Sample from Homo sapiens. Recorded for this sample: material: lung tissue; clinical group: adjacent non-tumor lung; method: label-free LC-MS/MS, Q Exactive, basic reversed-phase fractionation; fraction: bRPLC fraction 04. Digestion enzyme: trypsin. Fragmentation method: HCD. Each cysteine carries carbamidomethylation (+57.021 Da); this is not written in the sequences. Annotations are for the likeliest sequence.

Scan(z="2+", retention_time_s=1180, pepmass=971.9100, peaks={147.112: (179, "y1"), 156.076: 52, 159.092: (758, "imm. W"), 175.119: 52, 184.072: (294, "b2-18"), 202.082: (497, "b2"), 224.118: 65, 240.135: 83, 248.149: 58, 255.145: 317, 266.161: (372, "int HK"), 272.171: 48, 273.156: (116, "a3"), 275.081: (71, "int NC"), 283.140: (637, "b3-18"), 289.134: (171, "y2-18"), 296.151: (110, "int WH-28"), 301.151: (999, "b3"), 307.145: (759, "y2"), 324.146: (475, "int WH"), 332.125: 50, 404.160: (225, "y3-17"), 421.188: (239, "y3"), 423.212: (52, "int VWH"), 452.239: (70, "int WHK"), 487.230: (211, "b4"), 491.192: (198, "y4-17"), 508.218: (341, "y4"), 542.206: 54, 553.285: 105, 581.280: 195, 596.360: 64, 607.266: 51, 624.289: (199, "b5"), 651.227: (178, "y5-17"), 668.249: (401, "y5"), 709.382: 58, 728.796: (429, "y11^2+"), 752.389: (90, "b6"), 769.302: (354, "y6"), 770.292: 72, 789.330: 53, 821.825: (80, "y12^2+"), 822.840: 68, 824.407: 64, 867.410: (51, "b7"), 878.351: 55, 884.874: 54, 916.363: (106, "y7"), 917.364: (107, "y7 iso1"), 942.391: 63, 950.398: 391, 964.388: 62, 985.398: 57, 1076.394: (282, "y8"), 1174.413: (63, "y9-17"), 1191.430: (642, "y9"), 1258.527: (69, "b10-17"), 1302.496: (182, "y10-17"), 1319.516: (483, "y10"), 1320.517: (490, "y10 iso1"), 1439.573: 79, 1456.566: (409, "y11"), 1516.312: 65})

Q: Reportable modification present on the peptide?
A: Yep: carbamylation on the N-terminus.

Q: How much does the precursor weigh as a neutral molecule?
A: 1941.805 Da, which is the difference m/z − 1.00728 multiplied by 2.

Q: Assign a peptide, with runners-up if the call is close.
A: (+43.01)-GTVWHKDCFTCSNCK (high)